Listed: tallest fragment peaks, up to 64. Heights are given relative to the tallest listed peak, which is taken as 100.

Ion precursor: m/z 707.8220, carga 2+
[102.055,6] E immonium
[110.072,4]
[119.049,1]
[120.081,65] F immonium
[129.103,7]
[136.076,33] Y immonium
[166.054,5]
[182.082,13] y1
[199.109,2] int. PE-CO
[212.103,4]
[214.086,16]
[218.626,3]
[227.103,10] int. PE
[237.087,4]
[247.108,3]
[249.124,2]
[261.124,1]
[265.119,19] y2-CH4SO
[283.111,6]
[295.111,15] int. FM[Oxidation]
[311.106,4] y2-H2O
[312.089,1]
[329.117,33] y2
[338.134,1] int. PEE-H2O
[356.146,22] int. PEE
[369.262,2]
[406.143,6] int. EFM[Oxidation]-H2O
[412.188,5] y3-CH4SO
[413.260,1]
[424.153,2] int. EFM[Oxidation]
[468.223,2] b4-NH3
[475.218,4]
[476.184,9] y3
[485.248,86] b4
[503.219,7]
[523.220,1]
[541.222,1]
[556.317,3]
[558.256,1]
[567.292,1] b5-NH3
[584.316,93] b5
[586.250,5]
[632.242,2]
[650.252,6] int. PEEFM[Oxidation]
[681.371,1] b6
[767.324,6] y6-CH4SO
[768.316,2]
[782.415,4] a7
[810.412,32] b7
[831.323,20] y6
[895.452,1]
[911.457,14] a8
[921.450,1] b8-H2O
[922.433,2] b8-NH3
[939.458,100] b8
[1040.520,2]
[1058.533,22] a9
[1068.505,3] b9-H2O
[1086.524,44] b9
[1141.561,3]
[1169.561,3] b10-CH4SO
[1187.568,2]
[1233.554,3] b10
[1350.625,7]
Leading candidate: RVNDVPEEFM[Oxidation]Y 0.99
Modified residues: oxidation on M10
Molecular formula: C62H91N15O21S
Monoisotopic mass: 1413.6235 Da
Precursor error: +4.2 ppm
Matched intensity: 87%
From protein: Protein transport protein Sec24B (SEC24B, O95487)
Position in protein: 631-641
Measured neutral mass: 1413.629 Da
Order taken from the database: R1-D4

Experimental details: The sample is from Homo sapiens. Conditions of this sample: extract: MHC class I immunoprecipitated peptides. Enzyme field: none; sample not digested. These spectra were measured on orbitrap.